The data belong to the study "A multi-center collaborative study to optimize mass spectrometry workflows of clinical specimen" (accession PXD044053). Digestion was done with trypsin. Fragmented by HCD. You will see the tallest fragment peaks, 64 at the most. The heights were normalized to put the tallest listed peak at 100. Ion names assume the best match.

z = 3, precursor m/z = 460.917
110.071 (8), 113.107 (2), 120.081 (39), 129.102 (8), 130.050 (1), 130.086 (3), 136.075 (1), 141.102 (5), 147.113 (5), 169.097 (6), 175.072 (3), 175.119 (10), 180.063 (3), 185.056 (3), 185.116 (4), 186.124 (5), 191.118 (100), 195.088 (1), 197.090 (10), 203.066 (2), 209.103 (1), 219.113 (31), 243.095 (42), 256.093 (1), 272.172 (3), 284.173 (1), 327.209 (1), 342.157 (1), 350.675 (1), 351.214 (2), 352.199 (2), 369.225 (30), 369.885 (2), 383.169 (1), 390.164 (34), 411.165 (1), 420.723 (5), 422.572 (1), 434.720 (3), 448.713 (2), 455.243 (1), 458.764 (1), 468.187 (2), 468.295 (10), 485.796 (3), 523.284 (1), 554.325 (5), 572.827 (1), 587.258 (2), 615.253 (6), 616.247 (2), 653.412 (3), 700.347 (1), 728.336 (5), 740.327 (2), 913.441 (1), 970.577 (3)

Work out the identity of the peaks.
immonium H at 110.07 | immonium F at 120.08 | a2 at 175.07 | y1 at 175.12 | b2-H2O at 185.06 | y3++ at 185.12 | b2 at 203.07 | b3-H2O at 256.09 | y2 at 272.17 | y5++ at 327.21 | internal-HGF at 342.16 | y3-H2O at 351.21 | y3-NH3 at 352.20 | y3 at 369.23 | y9+++ at 369.89 | a4 at 383.17 | b4 at 411.17 | b8-NH3++ at 448.71 | precursor-NH3+++ at 455.24 | b5 at 468.19 | y4 at 468.30 | y8++ at 485.80 | y9++ at 554.33 | a6 at 587.26 | b6 at 615.25 | y5 at 653.41 | a7 at 700.35 | b7 at 728.34 | y8 at 970.58

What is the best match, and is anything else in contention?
{"DSAHGFLK[+57.0215]VPPR": 0.90}